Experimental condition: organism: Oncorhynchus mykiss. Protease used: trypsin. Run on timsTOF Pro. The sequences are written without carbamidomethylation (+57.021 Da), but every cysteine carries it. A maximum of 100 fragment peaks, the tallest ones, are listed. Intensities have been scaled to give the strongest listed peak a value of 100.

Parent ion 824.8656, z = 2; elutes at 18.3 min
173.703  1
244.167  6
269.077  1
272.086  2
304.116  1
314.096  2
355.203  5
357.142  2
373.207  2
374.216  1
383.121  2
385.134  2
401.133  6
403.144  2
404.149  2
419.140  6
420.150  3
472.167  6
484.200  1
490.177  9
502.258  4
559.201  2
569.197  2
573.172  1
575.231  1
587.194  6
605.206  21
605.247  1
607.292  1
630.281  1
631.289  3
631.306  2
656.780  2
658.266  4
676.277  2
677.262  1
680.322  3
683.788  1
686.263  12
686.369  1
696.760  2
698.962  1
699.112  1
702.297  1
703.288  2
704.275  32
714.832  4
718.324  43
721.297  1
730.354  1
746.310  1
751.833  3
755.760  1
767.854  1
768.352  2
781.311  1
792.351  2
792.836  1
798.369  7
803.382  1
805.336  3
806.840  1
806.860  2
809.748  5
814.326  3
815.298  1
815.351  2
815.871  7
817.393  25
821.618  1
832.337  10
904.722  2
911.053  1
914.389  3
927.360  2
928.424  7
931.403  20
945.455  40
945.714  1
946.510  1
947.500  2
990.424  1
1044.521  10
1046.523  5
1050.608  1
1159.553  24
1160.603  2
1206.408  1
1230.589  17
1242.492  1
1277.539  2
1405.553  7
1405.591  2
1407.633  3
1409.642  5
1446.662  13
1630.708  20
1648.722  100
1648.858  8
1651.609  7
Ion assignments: 244.167 (y2 +PK), 373.207 (y3 +E), 502.258 (y4 +E), 631.289 (y5 +E), 718.324 (y6 +S), 817.393 (y7 +V), 945.455 (y8 +Q), 1044.521 (y9 +V), 1159.553 (y10 +D), 1230.589 (y11 +A), 680.322 (y12²⁺ +E), 1446.662 (y13 +S), 419.140 (b4), 490.177 (b5 +A), 605.206 (b6 +D), 704.275 (b7 +V), 832.337 (b8 +Q), 931.403 (b9 +V), 1405.553 (b13), 355.203 (y3-H2O), 928.424 (y8-NH3), 607.292 (y11-NH3²⁺), 714.832 (y13-H2O²⁺), 272.086 (b3-H2O), 401.133 (b4-H2O), 472.167 (b5-H2O), 587.194 (b6-H2O), 686.263 (b7-H2O), 814.326 (b8-H2O), 815.298 (b8-NH3), 914.389 (b9-NH3), 676.277 (a7), 815.871 (precursor-H2O²⁺), 1648.722 (precursor), 304.116 (int(SSE)), 403.144 (int(SEAD))
Suggested sequence: DSSEADVQVSEEEPK 99%
Calculated monoisotopic mass: 1647.7112 Da | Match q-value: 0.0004 | Precursor neutral mass: 1647.717 Da | Order taken from the database: D1-S2, P14-K15